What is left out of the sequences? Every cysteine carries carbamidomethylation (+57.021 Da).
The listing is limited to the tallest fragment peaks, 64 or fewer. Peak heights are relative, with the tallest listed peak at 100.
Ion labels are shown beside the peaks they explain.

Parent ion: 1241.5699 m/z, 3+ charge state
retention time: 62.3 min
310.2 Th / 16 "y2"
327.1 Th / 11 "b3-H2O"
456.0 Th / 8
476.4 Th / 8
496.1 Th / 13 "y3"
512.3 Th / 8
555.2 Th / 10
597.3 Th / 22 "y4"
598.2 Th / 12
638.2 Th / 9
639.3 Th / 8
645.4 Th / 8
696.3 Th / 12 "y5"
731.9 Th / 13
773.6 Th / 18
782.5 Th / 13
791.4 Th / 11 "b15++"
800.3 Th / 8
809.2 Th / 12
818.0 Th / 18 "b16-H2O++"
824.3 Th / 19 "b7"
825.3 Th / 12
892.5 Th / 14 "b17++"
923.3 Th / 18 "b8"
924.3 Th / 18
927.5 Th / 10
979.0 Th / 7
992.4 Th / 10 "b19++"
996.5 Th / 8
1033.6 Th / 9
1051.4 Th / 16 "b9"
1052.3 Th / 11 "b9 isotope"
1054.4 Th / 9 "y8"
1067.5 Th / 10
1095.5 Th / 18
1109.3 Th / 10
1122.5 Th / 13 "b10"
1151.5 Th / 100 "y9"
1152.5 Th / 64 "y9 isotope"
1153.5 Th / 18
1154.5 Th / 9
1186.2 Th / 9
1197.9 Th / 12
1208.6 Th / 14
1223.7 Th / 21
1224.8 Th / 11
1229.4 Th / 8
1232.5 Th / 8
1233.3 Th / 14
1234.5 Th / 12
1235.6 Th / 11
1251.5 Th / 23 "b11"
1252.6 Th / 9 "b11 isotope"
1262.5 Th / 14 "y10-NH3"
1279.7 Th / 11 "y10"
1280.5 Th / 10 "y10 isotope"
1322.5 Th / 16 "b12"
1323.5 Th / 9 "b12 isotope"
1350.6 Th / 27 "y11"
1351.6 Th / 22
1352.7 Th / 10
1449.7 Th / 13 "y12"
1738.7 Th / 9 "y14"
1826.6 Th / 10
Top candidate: EQSVHNEVQAEAGTTAMLSCEVAQPQTEVTWYK isolated at M+1, likely or EQSVHNEVQAEAGTTAMLSCEVAQ[Deamidated]PQTEVTWYK, long shot
The extra dalton could be deamidation or an isotope peak.
Precursor neutral mass: 3721.688 Da (M+1 peak)

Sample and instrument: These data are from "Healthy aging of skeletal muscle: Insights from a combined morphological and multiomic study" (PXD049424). Species: Homo sapiens. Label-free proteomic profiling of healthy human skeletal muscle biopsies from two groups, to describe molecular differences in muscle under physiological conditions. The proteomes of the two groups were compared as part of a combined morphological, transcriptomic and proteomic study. Sample conditions: material: skeletal muscle biopsy; clinical group: healthy (no neuromuscular disorder); extract: whole tissue protein lysate, tryptic digest. Digestion of the proteins employed trypsin. The measurements used Orbitrap Fusion Lumos as the mass spectrometer and HCD for fragmentation. MS2 resolution: low (0.5 m/z tolerance).